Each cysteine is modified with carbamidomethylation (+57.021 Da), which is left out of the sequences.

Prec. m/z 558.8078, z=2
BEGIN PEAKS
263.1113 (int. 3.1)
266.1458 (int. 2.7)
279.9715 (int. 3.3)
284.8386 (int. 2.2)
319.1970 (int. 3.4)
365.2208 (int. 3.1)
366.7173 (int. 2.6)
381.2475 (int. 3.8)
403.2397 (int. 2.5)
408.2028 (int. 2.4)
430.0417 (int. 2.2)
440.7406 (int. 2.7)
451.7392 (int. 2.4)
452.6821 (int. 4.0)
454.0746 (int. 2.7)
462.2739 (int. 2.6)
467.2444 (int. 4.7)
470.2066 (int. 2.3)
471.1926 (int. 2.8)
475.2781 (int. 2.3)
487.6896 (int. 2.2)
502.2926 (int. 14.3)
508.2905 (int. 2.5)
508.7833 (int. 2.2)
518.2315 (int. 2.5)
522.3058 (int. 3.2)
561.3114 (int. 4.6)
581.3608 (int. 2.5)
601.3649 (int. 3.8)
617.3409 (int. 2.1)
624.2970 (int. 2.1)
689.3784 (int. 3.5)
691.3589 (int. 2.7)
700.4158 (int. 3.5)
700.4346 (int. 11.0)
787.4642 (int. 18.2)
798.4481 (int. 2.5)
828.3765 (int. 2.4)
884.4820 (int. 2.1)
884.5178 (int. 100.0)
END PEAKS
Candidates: {"TMPSVVVVER": "confident, 99%"}
Calculated monoisotopic mass: 1115.6009 Da | Error: +0.1 ppm | Share of listed intensity explained: 61% | Bonds covered: 5 of 9 | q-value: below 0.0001 | Protein match: nitrate reductase (quinone) (narG, Q577B4) | Protein positions: 883-892 | Species: Brucella abortus | Observed mass: 1115.601 Da | Order taken from the database: T1-M2, V7-R10
Fragment matches: 884.5178 -> y8+, 787.4642 -> y7+, 502.2926 -> y4+, 700.4346 -> y6+, 601.3649 -> y5+, 581.3608 -> int. PSVVVV

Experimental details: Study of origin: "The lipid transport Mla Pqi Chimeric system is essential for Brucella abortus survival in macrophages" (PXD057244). The specimen is from Brucella abortus. Recorded for this sample: material: cell lysate; extract: Strep-tag affinity pull-down of MpcA (MagStrep XT beads). Digestion was done with trypsin. The mass spectrometer was timsTOF Pro.